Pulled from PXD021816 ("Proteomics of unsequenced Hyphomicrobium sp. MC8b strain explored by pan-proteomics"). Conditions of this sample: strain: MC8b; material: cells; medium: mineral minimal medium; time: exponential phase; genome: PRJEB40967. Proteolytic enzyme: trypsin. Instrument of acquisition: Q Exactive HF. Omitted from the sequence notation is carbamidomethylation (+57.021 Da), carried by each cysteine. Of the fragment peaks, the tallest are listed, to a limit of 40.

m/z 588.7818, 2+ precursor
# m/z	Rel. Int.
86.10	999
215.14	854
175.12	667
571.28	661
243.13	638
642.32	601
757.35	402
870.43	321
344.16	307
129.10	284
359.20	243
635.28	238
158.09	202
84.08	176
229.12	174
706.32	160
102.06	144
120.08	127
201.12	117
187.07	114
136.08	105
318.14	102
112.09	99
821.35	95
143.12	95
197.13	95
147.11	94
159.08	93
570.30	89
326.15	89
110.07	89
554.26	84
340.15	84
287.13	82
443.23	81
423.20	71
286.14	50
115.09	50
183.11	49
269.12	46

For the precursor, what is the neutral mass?
That works out to 1175.549 Da: (m/z − 1.00728) × 2.

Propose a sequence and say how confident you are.
* LELDAPDTM[Oxidation]R (99%)

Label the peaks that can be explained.
175.12 y1; 423.20 y3; 635.28 y5; 318.14 y5++; 706.32 y6; 821.35 y7; 243.13 b2; 158.09 y1-NH3; 359.20 y3-CH4SO; 571.28 y5-CH4SO; 286.14 y5-CH4SO++; 642.32 y6-CH4SO; 757.35 y7-CH4SO; 870.43 y8-CH4SO; 215.14 a2; 159.08 internal DA-CO; 187.07 internal DA; 201.12 internal LD-CO; 229.12 internal LD; 86.10 Imm-L/I; 102.06 Imm-E; 112.09 Imm-R-NH3

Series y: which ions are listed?
y1, y3, y5, y6 and y7.